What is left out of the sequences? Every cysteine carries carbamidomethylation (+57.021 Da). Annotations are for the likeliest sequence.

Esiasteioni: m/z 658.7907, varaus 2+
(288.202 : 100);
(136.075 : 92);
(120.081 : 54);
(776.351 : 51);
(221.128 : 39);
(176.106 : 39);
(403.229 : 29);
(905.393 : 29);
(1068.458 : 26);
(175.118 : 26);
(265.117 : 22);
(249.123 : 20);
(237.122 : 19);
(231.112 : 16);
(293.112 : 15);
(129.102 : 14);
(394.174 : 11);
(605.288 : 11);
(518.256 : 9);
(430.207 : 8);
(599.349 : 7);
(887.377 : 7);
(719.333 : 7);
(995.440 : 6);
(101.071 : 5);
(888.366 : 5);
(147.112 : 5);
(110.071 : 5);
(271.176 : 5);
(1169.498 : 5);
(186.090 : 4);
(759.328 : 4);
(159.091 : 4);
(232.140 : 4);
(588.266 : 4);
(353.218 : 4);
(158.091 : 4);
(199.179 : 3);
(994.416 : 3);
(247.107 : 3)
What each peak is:
288.202  y2
136.075  imm(Y)
120.081  imm(F)
776.351  y7
221.128  a2
403.229  y3
905.393  y8
1068.458  y9
175.118  y1
265.117  internal TY
249.123  b2
237.122  internal TY-CO
231.112  b2-H2O
293.112  internal YE
394.174  b3-H2O
605.288  y5
518.256  y4
887.377  y8-H2O
719.333  y6
888.366  y8-NH3
271.176  y2-NH3
1169.498  y10
759.328  y7-NH3
588.266  y5-NH3
158.091  y1-NH3
247.107  internal TY-H2O
Rank 1: FTYEGNSN[Deamidated]DIR
Certainty: 99%
Close rivals: none in contention
Modified residues: deamidation on N8; From protein: Drebrin-like protein (DBNL, Q9UJU6); Taxon: Homo sapiens; Residues whose order the peaks leave open: none

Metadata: The biological material was derived from Homo sapiens. Conditions of this sample: run type: fraction series; strain: MHCC97H; material: cells; health: hepatocellular carcinoma; method: Q Exactive, data-dependent LC-MS/MS. Fragmented by HCD.